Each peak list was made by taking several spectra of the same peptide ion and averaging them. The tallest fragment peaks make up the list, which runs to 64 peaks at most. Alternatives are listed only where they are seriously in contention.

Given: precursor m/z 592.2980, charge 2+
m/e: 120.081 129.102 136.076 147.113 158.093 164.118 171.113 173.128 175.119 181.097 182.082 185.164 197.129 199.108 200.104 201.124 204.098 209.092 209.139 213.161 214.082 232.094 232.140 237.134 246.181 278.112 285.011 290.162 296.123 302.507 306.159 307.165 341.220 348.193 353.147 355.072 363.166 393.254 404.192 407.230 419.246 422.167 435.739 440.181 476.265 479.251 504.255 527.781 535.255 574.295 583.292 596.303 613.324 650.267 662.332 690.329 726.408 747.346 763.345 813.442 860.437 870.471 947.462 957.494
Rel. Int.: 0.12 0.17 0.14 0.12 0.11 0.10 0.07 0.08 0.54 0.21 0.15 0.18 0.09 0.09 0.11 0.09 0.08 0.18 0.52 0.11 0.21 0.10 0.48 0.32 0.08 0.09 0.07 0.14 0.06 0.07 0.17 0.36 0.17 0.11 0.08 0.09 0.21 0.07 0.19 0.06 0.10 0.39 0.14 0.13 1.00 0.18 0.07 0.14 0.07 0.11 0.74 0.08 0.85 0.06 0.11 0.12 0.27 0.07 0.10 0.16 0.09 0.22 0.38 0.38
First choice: EPSGSLHGLMR (prob. 0.99)
PTMs: none; Formula: C49H82N16O16S; Theoretical neutral mass: 1182.5815 Da; Explained intensity: 54%; Bonds covered: 10 of 10; Protein match: Threonine--tRNA ligase (thrS, P0A8M3); Position in protein: 365-375; Protein's organism: Escherichia coli; Stretches of unproven order: none
Explained peaks: y1 +R = 175.119; y2 +M = 306.159; y3 +L = 419.246; y4 +G = 476.265; y5 +H = 613.324; y5^2 = 307.165; y6 +L = 726.408; y7 +S = 813.442; y8 +G = 870.471; y8^2 = 435.739; y9 +S = 957.494; y9^2 = 479.251; y10^2 +P = 527.781; y1-NH3 = 158.093; y5-NH3 = 596.303; b2-H2O = 209.092; b3-H2O = 296.123; b4-H2O = 353.147; b5-H2O = 440.181; b7-H2O = 690.329; b8-H2O = 747.346; a2 = 199.108; precursor-H2O^2 = 583.292; int GL = 171.113; int SL-CO = 173.128; int SL = 201.124; int SGS-H2O = 214.082; int SGS = 232.094

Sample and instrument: This sample is of Escherichia coli origin. The method of fragmentation was HCD.